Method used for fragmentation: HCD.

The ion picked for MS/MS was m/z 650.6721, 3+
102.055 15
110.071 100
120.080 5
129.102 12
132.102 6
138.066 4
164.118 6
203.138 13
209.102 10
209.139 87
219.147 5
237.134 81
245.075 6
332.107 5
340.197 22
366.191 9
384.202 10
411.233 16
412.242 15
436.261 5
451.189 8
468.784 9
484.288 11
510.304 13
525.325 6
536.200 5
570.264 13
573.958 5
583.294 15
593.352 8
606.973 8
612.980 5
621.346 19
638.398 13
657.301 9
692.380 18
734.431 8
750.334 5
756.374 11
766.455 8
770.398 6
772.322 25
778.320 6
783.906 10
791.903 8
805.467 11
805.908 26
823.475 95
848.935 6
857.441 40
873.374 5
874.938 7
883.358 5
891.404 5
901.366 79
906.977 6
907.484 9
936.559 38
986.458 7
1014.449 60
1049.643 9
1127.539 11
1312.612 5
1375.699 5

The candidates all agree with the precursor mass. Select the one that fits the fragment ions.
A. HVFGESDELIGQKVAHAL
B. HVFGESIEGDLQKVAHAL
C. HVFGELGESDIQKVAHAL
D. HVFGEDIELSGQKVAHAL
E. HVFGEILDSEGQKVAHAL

A fits best. Matching the b and y ions to the spectrum gives 28 for A, 17 for B, 16 for C, 19 for D and 19 for E.

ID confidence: very strong, 99%
Explained peaks:
ion	m/z
immonium E	102.06
immonium H	110.07
immonium F	120.08
y1	132.10
y2	203.14
internal AH	209.10
a2	209.14
b2	237.13
internal DE	245.08
internal ESD	332.11
y3	340.20
b3-H2O	366.19
b3	384.20
y4	411.23
y8++	412.24
b8++	451.19
y9++	468.78
y5	510.30
y10++	525.33
b5	570.26
y6	638.40
b6	657.30
y7	766.46
b14++	770.40
b7	772.32
y15++	783.91
b15++	805.91
y8	823.48
y16-NH3++	848.94
y16++	857.44
a8	873.37
b8-H2O	883.36
b8	901.37
y17++	906.98
y17++ isotope	907.48
y9	936.56
a9	986.46
b9	1014.45
y10	1049.64
b10	1127.54
b12	1312.61